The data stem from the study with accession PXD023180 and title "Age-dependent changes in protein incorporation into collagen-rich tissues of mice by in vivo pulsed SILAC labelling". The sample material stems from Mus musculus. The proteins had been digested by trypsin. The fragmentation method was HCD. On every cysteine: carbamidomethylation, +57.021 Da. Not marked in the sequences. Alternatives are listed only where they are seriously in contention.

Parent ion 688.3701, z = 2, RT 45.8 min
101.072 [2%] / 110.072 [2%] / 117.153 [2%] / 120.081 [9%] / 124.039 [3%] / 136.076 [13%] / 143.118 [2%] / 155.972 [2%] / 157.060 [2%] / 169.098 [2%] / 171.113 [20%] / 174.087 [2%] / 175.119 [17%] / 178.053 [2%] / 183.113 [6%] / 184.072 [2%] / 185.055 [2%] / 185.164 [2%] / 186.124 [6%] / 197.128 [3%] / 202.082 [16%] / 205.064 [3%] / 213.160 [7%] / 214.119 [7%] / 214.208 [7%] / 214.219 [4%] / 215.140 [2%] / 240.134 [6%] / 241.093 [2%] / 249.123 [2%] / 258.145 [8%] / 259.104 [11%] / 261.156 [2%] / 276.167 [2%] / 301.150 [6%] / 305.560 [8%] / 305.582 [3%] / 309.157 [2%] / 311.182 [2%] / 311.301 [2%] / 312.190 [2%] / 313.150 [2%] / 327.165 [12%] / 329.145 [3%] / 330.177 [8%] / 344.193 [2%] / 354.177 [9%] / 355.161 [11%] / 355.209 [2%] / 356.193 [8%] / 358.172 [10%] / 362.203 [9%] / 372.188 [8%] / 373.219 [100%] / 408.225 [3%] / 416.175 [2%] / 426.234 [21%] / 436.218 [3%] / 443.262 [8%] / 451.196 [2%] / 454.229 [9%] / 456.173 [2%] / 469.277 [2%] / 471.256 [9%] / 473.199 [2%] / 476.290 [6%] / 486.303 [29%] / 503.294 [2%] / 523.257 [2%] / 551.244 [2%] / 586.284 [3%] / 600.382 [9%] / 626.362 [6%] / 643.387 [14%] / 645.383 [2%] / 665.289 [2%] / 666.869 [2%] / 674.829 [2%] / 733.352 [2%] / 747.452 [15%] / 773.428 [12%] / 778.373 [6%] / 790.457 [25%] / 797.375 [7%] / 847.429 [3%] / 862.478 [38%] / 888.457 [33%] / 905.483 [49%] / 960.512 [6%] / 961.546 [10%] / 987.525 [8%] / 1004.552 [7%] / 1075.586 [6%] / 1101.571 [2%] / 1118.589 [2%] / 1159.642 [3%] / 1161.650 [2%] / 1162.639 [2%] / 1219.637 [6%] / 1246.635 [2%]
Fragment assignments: y1 (175.119), y2 (276.167), y3 (373.219), y4 (486.303), y5 (643.387), y6 (790.457), y7 (905.483), y8 (1004.552), y9 (1118.589), b2 (171.113), b3 (258.145), b4 (372.188), b5 (471.256), b6 (586.284), b7 (733.352), y3-H2O (355.209), y3-NH3 (356.193), y4-NH3 (469.277), y5-NH3 (626.362), y6-NH3 (773.428), y7-NH3 (888.457), y8-NH3 (987.525), y9-NH3 (1101.571), b3-H2O (240.134), b4-H2O (354.177), b4-NH3 (355.161), b5-NH3 (454.229), a2 (143.118), a4 (344.193), a5 (443.262), int. SN-CO (174.087), int. SN-H2O (184.072), int. NV-CO (186.124), int. SN (202.082), int. NV (214.119), int. GSN-H2O (241.093), int. GSN (259.104), int. SNV (301.150), int. IPT (312.190), int. NVD (329.145), int. GSNV (358.172), int. SNVD (416.175), immonium F (120.081)
Ranked matches:
  LGSNVDFR[+0.9840]IPTR	90%
Modifications: citrullination on R8 | Chemical formula: C60H98N18O19 | Calculated mass: 1374.7256 Da | Precursor error: +0.1 ppm | Intensity explained: 63% | Backbone bonds with an ion: 10 of 11 | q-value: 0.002 | Protein match: Collagen alpha-1(IX) chain (Col9a1, Q05722) | Residues: 89-100 | Order not shown by the fragments: L1-G2